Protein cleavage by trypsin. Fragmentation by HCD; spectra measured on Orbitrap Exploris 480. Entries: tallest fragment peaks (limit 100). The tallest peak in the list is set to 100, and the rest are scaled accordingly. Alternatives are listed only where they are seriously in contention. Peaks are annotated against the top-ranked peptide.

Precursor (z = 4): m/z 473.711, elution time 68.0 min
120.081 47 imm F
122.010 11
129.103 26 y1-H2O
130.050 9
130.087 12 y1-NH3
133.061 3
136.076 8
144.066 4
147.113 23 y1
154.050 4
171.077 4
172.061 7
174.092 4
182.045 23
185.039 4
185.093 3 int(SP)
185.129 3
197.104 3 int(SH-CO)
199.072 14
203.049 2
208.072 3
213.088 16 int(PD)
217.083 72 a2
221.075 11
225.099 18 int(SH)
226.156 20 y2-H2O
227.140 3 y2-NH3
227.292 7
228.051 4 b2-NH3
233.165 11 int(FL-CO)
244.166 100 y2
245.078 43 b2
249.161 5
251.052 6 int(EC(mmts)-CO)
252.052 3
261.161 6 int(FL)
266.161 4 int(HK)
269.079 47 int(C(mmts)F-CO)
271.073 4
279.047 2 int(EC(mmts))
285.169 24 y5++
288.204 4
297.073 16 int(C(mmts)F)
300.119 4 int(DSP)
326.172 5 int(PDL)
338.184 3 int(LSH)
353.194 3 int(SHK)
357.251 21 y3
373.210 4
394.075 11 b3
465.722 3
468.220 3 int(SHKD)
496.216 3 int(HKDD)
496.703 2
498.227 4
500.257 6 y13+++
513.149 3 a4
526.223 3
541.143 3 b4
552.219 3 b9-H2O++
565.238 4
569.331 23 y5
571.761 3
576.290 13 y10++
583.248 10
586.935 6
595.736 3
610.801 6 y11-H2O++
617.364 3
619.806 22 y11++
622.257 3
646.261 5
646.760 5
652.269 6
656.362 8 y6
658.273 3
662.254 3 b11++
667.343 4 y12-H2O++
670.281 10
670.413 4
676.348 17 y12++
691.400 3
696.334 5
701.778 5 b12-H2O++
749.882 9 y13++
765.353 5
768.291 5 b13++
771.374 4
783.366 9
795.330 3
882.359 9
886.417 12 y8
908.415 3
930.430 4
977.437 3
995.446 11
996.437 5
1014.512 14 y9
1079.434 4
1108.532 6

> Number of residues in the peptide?
A total of 16 residues.

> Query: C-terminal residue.
Lysine (K)

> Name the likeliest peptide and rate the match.
N(deam)EC(mmts)FLSHKDDSPDLPK
Estimated probability: 0.90
Lower-ranked matches: nothing close

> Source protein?
Albumin (ALB, P02769, Bos taurus), residues 123 to 138.

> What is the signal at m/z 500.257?
Identity of m/z 500.257: y13+++ - the last 13 residues (FLSHKDDSPDLPK), charge 3+.

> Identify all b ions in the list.
b2, b3, b4, b11 and b13.

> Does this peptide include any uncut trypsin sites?
The number of missed sites is 1: after K8.